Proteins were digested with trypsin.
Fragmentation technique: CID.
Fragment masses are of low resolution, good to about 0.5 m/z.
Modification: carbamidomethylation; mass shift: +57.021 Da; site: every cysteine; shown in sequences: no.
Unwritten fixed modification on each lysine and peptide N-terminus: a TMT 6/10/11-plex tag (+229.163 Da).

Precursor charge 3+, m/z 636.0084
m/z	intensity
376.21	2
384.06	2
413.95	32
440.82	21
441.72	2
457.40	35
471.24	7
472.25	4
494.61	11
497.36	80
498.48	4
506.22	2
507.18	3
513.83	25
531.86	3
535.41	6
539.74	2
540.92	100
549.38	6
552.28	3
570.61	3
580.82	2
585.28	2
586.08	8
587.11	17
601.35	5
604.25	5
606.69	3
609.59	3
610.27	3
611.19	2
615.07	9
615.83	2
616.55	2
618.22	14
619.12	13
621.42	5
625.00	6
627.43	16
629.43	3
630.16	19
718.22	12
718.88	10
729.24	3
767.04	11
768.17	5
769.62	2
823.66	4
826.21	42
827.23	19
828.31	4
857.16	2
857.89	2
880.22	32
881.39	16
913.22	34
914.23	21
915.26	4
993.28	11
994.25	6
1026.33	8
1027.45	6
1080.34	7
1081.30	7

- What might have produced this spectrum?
  TYSDAIISPNPETIR
Match confidence: 99%

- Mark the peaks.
  615.07 y5, 729.24 y6, 826.21 y7, 413.95 y7++, 913.22 y8, 457.40 y8++, 1026.33 y9, 513.83 y9++, 767.04 b5, 880.22 b6, 993.28 b7, 497.36 b7++, 1080.34 b8, 540.92 b8++, 630.16 precursor-H2O+++, 768.17 b5 isotope, 827.23 y7 isotope, 881.39 b6 isotope, 914.23 y8 isotope, 994.25 b7 isotope, 1027.45 y9 isotope

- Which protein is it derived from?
  Dyslexia-associated protein KIAA0319 homolog (Kiaa0319, Q5SZV5), residues 30 to 44; number of other genes with the same peptide: 1.

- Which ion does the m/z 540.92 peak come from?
  The ion b8++ accounts for m/z 540.92: the first 8 residues (TYSDAIIS), charge 2+.